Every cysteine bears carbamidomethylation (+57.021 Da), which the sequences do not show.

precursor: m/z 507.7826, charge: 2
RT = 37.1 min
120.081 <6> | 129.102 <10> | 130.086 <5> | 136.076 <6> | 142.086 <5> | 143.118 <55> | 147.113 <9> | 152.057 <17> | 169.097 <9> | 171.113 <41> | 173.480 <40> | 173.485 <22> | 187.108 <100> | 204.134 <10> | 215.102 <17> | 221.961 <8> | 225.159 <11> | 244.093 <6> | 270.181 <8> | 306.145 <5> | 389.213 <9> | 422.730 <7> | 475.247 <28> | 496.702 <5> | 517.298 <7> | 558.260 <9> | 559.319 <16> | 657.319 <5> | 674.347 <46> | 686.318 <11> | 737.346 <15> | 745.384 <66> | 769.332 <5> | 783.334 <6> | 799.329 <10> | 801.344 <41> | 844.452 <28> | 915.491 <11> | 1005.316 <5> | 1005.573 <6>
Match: VAVAN[Deamidated]GLGNAK, confident
Precursor error: +0.1 ppm
Backbone bonds with an ion: 7 of 10
Stretches of unproven order: G6-L7, G8-A10
Peak identities: [(129.102, "y1-H2O"), (130.086, "y1-NH3"), (143.118, "a2"), (147.113, "y1"), (171.113, "b2"), (244.093, "internal AN[Deamidated]G"), (270.181, "b3"), (389.213, "y4"), (422.730, "y9++"), (559.319, "y6"), (657.319, "y7-NH3"), (674.347, "y7"), (745.384, "y8"), (844.452, "y9"), (915.491, "y10")]

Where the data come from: The sample material stems from Chlamydomonas reinhardtii. Sample conditions: material: soluble secretome of mating gametes; extract: SDS-PAGE gel slice, tryptic digest. The sample was digested using trypsin. Spectra were acquired by HCD fragmentation; the instrument was Orbitrap Fusion.